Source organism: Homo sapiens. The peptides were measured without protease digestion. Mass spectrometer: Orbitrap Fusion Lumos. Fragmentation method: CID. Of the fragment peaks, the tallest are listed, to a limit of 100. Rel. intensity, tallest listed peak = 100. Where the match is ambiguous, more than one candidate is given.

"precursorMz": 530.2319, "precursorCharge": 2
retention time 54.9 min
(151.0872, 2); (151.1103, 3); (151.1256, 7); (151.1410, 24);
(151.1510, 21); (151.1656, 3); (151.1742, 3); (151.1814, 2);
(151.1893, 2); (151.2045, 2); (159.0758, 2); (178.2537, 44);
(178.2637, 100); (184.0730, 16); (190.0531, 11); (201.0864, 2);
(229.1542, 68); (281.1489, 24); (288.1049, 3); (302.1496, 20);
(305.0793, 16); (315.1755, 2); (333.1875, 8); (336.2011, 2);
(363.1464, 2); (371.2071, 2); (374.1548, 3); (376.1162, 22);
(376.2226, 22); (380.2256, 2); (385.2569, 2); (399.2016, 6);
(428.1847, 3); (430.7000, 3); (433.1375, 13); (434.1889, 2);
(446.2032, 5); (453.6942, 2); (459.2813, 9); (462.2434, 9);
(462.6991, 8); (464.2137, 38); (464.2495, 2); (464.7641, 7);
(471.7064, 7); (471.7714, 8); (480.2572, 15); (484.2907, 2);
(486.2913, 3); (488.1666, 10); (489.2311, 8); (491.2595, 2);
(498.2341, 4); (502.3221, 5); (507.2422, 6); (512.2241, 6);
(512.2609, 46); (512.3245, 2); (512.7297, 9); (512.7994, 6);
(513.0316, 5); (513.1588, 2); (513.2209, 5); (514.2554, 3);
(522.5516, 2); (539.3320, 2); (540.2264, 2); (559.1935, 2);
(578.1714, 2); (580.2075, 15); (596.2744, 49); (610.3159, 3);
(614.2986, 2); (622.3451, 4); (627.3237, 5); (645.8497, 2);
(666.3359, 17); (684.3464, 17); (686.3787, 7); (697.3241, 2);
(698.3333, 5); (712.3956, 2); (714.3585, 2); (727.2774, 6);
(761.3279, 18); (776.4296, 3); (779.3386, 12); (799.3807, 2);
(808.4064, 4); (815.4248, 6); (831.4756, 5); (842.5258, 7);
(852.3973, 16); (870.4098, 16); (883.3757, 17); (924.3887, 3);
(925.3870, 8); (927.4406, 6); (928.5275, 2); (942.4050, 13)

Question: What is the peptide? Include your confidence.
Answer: {"(+42.01)-M(+15.99)DAGFFRGT": "99%"}

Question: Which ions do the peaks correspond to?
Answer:
333.1875: y3
480.2572: y4
627.3237: y5
684.3464: y6
870.4098: y8
190.0531: b1
305.0793: b2
376.1162: b3
433.1375: b4
580.2075: b5
727.2774: b6
883.3757: b7
159.0758: y2-H2O
315.1755: y3-H2O
462.2434: y4-H2O
666.3359: y6-H2O
852.3973: y8-H2O
498.2341: p-CH4SO++
Likely also present: TFNTPAM(+15.99)YV (2+), giving y2 281.1489, y3 428.1847, b4 464.2137, y5 596.2744, y6 697.3241, b7 779.3386, b8 942.4050